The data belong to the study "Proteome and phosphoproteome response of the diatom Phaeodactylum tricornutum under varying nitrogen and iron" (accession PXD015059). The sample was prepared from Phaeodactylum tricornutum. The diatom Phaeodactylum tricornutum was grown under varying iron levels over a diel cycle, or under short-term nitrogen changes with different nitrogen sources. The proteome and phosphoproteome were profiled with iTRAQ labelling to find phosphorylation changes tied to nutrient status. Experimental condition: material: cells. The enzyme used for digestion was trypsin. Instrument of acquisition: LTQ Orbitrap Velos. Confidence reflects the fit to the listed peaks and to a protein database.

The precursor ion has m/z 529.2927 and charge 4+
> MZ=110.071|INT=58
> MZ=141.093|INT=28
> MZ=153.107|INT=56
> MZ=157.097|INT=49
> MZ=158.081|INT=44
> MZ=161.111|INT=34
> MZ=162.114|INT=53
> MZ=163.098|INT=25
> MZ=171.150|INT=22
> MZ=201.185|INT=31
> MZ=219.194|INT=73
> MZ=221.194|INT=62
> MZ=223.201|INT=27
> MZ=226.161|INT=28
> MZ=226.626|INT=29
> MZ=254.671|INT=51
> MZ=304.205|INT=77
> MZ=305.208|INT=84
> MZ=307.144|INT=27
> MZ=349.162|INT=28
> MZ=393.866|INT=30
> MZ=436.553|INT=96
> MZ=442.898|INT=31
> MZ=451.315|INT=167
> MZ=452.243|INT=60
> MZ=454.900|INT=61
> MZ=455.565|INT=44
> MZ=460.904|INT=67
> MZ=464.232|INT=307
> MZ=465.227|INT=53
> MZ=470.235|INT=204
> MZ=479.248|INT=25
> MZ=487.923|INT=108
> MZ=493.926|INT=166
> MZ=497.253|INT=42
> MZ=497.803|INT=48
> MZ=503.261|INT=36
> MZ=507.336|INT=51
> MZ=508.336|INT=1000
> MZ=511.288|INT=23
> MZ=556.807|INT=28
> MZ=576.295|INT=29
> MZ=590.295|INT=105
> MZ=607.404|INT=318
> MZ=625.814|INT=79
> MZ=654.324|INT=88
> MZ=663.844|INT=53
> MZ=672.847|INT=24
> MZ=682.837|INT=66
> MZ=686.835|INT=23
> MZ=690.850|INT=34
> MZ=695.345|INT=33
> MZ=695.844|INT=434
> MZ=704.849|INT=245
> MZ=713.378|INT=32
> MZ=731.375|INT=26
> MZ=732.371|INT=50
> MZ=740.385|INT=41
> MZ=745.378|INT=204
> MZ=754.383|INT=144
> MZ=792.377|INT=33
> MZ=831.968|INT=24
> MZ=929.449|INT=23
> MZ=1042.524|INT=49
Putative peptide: (+304.21)-M(+15.99)S(-18.01)GVDHIHAGTVVGK(+304.21), 0.70; or (+304.21)-M(+15.99)SGVD(-18.01)HIHAGTVVGK(+304.21), 0.20
Protein: Ribulose bisphosphate carboxylase large chain (rbcL, A0A1W6FBN7) | Organism: Phaeodactylum tricornutum | Neutral mass: 2113.142 Da
What each peak is, assuming the first: y1+ = 451.315 | y1++ = 226.161 | y2+ = 508.336 | y2++ = 254.671 | y3+ = 607.404 | y3++ = 304.205 | y14++ = 831.968 | b1+ = 452.243 | b5+ = 792.377 | b6+ = 929.449 | b6++ = 465.227 | b7+ = 1042.524 | b8++ = 590.295 | b8+++ = 393.866 | b9++ = 625.814 | b10++ = 654.324 | b10+++ = 436.553 | b11++ = 704.849 | b11+++ = 470.235 | b12++ = 754.383 | b12+++ = 503.261 | b11-H2O++ = 695.844 | b12-H2O++ = 745.378 | internal-GV = 157.097 | imm H = 110.071